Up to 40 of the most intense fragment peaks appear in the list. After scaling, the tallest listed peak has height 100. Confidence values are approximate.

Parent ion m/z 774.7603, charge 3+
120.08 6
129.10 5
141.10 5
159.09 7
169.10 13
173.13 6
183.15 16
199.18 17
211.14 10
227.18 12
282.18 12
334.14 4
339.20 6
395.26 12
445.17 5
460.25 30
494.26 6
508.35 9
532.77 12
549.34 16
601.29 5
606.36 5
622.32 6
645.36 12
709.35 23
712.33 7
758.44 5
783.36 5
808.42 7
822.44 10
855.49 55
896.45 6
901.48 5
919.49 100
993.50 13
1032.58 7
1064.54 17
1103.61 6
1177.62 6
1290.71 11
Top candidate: LLPALGPLGSDGQALPLSQSM[Oxidation]LK - 90%
Monoisotopic mass: 2321.2665 Da
Mass error: -3.2 ppm
Bonds covered: 10 of 22
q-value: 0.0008
Measured neutral mass: 2321.259 Da
Order taken from the database: P3-A4, G6-Q13, S20-K23
Identified fragments: y1-H2O at 129.10 | int PA-CO at 141.10 | int PA at 169.10 | int LP-CO at 183.15 | a2 at 199.18 | int LP at 211.14 | b2 at 227.18 | int LPA at 282.18 | int PALG at 339.20 | b4 at 395.26 | y8^2+ at 460.25 | y4 at 494.26 | b5 at 508.35 | int PALGPL at 549.34 | y5 at 622.32 | y6-CH4SO at 645.36 | y6 at 709.35 | y7-CH4SO at 758.44 | y7 at 822.44 | y8-CH4SO at 855.49 | y8-H2O at 901.48 | y8 at 919.49 | y9 at 1032.58 | y10 at 1103.61 | b14 at 1290.71

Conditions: The material is from Marchantia polymorpha. The protease here was trypsin. Instrument: Orbitrap Exploris 480; fragmentation: HCD.